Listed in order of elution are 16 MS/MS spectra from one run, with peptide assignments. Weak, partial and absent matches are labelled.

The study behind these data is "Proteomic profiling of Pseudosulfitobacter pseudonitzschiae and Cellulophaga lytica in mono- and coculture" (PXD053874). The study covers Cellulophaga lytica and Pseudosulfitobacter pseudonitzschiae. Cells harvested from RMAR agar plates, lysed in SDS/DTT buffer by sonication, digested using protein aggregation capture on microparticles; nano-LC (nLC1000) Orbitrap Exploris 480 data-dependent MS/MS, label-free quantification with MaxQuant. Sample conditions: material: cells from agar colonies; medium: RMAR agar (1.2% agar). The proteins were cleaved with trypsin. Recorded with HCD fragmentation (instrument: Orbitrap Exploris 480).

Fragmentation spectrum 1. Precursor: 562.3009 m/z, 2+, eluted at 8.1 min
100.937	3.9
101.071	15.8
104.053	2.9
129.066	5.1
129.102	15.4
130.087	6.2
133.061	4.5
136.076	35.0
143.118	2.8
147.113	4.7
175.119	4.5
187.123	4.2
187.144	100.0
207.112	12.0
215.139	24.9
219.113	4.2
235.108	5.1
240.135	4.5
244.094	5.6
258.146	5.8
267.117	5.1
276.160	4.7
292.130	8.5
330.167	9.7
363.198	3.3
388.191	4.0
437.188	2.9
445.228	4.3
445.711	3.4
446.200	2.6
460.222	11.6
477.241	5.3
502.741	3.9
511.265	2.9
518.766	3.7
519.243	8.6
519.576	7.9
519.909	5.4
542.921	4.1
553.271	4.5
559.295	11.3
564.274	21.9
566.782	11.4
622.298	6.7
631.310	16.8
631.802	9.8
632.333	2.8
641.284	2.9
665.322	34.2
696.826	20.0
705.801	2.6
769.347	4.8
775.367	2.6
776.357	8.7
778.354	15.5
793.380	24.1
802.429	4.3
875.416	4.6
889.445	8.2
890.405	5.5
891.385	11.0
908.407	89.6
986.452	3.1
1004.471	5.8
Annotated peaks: no ion series assigned
Putative peptide: no confident match

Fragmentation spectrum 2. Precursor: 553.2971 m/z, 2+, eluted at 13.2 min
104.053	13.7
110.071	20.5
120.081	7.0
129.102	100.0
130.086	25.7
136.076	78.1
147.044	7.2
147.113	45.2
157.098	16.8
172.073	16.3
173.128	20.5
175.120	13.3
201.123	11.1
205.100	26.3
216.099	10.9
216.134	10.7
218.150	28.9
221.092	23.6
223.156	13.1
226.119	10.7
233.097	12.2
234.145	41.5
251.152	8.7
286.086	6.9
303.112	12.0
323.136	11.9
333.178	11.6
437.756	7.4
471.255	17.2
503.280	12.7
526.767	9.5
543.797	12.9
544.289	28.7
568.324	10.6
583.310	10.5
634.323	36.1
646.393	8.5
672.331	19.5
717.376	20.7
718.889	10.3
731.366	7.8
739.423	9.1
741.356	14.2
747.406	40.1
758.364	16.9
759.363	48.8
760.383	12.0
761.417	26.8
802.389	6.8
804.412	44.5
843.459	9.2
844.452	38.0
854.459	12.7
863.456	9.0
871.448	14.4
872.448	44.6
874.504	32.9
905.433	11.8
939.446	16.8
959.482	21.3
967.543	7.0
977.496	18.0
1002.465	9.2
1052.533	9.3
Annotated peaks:
129.102 → y1-18
130.086 → y1-17
147.113 → y1
216.134 → y2-18
234.145 → y2
544.289 → precursor-18^2+
672.331 → b6
731.366 → a7
741.356 → b7-18
759.363 → b7
844.452 → a8
872.448 → b8
959.482 → b9
Putative peptide: RGESLESISK (80%); or something unlisted (20%)

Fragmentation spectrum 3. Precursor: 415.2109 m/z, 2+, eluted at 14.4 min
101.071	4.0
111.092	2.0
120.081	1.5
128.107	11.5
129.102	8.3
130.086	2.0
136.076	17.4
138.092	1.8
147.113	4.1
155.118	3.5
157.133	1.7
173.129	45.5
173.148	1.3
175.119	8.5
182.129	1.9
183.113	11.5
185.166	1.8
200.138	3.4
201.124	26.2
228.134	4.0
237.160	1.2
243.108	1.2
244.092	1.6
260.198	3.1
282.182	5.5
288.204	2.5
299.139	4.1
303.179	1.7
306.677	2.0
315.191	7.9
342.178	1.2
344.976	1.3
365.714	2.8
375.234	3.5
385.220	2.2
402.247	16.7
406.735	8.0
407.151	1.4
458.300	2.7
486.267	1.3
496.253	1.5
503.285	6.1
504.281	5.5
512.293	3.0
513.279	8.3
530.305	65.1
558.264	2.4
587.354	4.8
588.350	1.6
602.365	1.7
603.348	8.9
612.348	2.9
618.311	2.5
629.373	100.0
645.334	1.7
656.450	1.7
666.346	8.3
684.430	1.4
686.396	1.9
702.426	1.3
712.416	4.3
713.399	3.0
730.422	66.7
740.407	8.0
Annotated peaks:
101.071 → Imm-Q
175.119 → y1
288.204 → y2
375.234 → y3
486.267 → y4-18
504.281 → y4
603.348 → y5
Putative peptide: [Gln->pyro-Glu]-QDVESLR (65%); or something unlisted (35%)
Further peaks fit a co-eluting peptide: VTVQNLR, charge 2, m/z 415.25; its peaks: b2 201.124, y3 402.247, y4 530.305, y5 629.373, y6 730.422

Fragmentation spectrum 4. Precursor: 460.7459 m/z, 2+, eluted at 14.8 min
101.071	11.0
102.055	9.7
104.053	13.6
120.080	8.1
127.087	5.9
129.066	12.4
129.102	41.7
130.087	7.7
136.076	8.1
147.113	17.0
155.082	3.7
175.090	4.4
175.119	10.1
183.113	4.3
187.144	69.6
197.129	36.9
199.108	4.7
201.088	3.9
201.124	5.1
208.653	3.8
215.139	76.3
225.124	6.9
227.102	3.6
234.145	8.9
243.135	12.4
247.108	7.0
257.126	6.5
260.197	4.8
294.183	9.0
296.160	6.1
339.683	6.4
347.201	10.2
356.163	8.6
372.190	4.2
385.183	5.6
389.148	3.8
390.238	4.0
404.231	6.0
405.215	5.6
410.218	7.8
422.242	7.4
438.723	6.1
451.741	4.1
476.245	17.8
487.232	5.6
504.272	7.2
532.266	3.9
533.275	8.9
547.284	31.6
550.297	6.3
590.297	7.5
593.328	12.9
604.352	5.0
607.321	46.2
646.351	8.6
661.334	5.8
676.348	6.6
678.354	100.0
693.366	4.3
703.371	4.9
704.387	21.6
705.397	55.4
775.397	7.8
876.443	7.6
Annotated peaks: no ion series assigned
Putative peptide: no confident match

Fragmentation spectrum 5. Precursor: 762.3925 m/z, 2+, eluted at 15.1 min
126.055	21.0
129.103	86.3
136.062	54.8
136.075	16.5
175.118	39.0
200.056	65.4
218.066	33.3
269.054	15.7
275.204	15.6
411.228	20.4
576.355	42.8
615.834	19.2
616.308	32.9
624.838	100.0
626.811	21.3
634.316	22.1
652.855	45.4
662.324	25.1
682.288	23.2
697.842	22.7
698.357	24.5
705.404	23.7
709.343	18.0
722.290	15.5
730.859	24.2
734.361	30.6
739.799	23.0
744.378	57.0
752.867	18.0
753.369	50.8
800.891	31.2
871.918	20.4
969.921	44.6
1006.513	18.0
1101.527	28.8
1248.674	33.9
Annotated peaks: no ion series assigned
Putative peptide: no confident match

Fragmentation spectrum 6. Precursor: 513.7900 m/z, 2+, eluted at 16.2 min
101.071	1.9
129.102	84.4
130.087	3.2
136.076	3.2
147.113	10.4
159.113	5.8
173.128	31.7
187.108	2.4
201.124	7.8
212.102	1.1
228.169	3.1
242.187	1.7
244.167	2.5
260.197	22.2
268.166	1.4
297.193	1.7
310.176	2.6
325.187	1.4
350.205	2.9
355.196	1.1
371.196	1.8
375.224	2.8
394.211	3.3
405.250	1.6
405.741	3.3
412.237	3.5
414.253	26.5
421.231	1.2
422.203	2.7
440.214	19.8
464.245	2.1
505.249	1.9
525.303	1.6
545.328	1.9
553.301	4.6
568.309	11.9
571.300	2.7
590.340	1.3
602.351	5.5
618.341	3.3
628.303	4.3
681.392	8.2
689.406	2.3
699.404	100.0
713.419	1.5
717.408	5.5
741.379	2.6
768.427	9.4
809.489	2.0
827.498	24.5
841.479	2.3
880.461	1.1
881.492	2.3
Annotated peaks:
129.102 → y1-18
130.087 → y1-17
136.076 → Imm-Y
147.113 → y1
310.176 → y2
350.205 → b6-18^2+
505.249 → b4
590.340 → a5
618.341 → b5
689.406 → a6
699.404 → b6-18
717.408 → b6
880.461 → b7
Putative peptide: RYANLVYK (50%); or something unlisted (50%)

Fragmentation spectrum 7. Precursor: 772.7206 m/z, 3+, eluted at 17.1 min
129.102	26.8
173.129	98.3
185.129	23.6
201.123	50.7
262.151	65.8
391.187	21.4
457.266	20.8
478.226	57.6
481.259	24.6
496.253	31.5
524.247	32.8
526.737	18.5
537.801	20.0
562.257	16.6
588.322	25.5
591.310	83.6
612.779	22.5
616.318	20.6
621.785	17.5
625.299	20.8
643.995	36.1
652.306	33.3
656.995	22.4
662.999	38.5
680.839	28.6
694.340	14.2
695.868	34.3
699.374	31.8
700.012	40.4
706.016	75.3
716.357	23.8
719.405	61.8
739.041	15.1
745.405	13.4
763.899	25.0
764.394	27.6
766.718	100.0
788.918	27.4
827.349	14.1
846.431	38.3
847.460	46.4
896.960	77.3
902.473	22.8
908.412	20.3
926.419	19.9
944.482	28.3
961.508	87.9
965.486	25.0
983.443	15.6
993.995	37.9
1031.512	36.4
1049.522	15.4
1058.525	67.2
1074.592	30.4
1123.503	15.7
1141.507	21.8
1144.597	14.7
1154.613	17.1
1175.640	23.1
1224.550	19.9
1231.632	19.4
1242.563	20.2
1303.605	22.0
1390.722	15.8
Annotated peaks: no ion series assigned
Putative peptide: no reliable match
Part of the spectrum fits: LAESLEQNRLKDE, charge 2, m/z 772.90; its peaks: b2 185.129, y7 902.473, y8 1031.512, y9 1144.597, b10 1154.613, y10 1231.632

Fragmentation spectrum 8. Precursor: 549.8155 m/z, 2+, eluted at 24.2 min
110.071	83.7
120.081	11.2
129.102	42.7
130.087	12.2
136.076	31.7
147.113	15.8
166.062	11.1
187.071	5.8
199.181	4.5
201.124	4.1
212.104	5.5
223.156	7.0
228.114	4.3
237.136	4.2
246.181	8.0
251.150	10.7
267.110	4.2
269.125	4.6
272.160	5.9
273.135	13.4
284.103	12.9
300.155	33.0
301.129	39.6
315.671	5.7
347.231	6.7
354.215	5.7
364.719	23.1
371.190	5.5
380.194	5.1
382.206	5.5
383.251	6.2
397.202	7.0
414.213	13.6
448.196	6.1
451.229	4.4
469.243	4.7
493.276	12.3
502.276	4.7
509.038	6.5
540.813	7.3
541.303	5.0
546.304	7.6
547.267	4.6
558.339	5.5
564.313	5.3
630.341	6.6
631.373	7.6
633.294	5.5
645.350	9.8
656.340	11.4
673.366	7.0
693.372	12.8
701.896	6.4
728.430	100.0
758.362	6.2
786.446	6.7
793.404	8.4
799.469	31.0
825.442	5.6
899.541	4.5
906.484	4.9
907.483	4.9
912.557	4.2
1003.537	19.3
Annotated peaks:
540.813 → precursor-18^2+
541.303 → b5
558.339 → y6
656.340 → y7-17
673.366 → y7
786.446 → y8
825.442 → b9
899.541 → y9
907.483 → b10-17
Putative peptide: QAILDAGGVVR (50%); or something unlisted (50%)

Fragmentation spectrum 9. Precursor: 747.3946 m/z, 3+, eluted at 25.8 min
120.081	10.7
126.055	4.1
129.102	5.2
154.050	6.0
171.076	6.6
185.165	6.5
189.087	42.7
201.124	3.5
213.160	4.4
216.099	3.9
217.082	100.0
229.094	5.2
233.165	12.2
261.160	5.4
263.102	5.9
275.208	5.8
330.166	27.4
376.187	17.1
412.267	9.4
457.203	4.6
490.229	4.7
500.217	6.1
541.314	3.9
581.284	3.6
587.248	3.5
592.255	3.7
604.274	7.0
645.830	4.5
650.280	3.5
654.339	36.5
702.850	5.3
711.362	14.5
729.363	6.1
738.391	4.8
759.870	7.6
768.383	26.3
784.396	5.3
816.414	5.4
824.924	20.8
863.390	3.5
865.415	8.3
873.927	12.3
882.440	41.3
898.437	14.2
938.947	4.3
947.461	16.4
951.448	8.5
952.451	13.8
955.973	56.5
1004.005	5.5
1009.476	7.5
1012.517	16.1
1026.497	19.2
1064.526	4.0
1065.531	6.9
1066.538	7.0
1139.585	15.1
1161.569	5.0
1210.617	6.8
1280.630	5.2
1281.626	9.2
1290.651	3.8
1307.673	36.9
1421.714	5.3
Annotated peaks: no ion series assigned
Putative peptide: none found

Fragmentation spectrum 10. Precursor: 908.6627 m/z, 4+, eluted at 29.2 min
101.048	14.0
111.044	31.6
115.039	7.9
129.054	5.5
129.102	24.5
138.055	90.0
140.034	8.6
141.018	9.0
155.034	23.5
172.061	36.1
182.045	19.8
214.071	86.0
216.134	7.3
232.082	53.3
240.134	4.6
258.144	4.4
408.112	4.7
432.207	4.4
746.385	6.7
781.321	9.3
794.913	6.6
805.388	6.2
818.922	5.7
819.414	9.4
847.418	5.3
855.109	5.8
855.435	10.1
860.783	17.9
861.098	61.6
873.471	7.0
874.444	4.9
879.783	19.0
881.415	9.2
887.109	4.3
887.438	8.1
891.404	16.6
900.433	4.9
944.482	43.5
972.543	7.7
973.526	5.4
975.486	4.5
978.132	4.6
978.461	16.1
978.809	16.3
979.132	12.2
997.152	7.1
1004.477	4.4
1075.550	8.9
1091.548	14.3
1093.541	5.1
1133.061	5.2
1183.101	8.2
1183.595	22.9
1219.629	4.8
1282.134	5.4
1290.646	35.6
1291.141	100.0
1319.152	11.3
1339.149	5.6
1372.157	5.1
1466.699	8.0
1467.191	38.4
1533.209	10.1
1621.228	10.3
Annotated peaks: no ion series assigned
Putative peptide: no reliable match

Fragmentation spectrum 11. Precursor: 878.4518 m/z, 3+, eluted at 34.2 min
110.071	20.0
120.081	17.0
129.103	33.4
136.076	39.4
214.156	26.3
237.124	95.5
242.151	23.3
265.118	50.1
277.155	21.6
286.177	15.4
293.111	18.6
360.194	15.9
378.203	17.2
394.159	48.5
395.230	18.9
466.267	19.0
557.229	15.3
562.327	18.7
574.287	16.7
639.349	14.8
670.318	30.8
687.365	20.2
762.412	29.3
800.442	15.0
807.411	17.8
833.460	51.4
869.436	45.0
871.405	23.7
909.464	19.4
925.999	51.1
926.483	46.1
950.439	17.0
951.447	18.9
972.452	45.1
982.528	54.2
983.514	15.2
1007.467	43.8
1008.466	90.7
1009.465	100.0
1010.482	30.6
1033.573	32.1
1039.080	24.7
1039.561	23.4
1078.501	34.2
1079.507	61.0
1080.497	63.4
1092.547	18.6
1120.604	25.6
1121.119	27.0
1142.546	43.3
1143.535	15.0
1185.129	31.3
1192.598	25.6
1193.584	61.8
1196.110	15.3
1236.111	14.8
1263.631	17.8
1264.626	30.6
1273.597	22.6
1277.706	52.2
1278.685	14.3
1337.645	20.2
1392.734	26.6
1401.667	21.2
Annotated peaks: no ion series assigned
Putative peptide: no peptide assigned

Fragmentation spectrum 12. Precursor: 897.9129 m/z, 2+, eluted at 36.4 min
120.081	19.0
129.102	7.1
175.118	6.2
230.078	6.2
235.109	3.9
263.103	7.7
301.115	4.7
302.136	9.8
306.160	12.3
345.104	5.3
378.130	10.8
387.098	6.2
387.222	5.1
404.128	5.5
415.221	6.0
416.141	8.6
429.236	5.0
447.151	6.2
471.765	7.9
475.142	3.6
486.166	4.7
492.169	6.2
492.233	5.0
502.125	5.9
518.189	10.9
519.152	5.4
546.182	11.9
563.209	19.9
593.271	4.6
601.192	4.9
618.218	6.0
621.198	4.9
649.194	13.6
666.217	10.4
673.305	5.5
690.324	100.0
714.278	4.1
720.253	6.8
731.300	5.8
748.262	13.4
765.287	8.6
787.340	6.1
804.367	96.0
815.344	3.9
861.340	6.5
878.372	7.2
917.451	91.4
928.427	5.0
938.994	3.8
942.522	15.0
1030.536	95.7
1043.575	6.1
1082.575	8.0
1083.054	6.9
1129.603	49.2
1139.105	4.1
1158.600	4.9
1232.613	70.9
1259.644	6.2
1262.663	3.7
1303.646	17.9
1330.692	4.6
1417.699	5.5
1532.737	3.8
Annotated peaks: no ion series assigned
Putative peptide: no reliable match

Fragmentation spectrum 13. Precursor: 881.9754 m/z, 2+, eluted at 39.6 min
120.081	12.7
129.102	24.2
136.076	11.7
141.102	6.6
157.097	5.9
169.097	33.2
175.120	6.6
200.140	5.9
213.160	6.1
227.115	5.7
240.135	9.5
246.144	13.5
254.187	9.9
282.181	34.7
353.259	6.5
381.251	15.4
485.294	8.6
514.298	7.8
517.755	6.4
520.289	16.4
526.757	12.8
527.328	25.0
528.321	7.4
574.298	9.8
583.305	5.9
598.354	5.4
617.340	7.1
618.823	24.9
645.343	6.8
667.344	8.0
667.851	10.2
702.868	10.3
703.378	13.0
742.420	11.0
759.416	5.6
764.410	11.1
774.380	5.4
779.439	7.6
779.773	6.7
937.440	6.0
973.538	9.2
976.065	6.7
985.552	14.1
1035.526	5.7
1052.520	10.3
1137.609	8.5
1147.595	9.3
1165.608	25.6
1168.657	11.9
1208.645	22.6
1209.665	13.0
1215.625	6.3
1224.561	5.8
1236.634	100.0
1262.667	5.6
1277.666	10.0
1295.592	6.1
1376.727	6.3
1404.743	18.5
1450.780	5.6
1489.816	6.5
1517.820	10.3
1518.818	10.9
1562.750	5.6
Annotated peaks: no ion series assigned
Putative peptide: no reliable match

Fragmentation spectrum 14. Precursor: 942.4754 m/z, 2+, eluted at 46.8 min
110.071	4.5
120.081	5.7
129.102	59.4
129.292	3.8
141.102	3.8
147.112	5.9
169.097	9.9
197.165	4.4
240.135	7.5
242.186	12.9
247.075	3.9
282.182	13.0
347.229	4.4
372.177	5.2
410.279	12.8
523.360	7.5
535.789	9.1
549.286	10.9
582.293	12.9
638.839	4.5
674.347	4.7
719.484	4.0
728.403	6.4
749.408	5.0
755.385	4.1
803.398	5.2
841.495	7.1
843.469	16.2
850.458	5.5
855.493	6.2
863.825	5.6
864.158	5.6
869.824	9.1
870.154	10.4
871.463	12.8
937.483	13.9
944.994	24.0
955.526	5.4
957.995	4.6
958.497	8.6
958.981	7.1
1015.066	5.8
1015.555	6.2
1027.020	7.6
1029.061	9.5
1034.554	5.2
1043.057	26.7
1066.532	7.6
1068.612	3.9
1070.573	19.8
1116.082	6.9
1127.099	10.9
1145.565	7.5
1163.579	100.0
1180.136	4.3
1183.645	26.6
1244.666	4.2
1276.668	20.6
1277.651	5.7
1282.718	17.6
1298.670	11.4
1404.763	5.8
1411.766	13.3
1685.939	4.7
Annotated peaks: no ion series assigned
Putative peptide: none found

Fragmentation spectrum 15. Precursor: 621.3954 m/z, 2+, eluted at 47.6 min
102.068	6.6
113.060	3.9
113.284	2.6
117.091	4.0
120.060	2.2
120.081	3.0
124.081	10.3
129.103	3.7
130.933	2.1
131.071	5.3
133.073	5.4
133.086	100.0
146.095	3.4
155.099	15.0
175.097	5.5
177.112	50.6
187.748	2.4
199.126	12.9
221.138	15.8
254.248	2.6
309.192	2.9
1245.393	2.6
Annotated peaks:
129.103 → y1-18
Putative peptide: KLAGILVELTGK (55%); or something unlisted (45%)

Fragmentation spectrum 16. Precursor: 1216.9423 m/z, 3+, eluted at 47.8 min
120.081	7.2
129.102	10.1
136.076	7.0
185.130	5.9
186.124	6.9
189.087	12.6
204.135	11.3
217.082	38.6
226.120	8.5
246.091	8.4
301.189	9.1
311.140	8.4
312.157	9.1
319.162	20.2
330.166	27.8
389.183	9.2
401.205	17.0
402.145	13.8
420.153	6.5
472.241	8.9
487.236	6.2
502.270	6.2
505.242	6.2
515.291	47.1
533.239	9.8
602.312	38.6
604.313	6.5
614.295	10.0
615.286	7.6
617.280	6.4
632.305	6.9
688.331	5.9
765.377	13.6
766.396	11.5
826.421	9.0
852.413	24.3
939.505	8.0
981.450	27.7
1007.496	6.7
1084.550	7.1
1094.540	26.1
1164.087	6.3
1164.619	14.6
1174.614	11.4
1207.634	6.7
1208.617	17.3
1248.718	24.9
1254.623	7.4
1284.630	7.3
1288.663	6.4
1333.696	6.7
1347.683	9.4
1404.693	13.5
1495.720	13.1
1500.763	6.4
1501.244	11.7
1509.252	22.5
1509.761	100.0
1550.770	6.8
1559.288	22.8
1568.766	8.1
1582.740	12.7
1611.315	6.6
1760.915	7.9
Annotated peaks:
120.081 → Imm-F
129.102 → y1-18
136.076 → Imm-Y
246.091 → b2
402.145 → b4-18
420.153 → b4
505.242 → a5
533.239 → b5
604.313 → a6
614.295 → b6-18
632.305 → b6
1284.630 → y12
1509.252 → y28^2+
Putative peptide: MNSSIVPINGEGLYYGLEIGEKGGWAFGQSAYIK (60%); or something unlisted (40%)